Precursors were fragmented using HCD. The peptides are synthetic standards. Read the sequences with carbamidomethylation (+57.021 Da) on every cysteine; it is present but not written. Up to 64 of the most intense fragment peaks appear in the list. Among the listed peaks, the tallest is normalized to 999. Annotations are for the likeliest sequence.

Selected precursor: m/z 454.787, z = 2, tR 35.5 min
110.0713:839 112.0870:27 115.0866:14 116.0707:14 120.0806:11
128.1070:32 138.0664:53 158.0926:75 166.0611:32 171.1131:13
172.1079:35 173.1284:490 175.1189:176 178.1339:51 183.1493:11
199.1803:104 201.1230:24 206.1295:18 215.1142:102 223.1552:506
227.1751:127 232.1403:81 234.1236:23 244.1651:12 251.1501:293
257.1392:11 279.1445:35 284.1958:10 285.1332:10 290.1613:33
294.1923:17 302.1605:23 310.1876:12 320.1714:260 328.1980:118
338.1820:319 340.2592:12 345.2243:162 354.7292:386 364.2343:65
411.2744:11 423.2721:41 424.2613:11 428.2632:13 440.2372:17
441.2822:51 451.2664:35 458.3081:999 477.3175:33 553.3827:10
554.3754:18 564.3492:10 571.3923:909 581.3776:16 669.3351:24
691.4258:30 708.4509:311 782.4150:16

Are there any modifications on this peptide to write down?
No modifications to list.

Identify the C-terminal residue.
R (arginine).

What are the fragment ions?
175.12 y1 +R; 232.14 y2 +G; 345.22 y3 +L; 458.31 y4 +L; 571.39 y5 +I; 708.45 y6 +H; 354.73 y6++; 411.27 y7++ +I; 201.12 b2 +SI; 338.18 b3 +H; 451.27 b4 +I; 564.35 b5 +L; 158.09 y1-NH3; 215.11 y2-NH3; 328.20 y3-NH3; 441.28 y4-NH3; 691.43 y6-NH3; 320.17 b3-H2O; 173.13 a2; 310.19 a3; 423.27 a4; 171.11 int(LG); 199.18 int(IL-CO); 223.16 int(IH-CO); 227.18 int(IL); 251.15 int(IH); 284.20 int(LLG); 340.26 int(ILL); 364.23 int(IHI); 477.32 int(IHIL); 110.07 imm(H); 112.09 imm(R-NH3)

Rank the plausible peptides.
SIHILLGR (0.99)

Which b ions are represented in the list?
b2, b3, b4 and b5.

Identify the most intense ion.
Assignment for m/z 458.3081: y4, i.e. the last 4 residues (LLGR), charge 1+.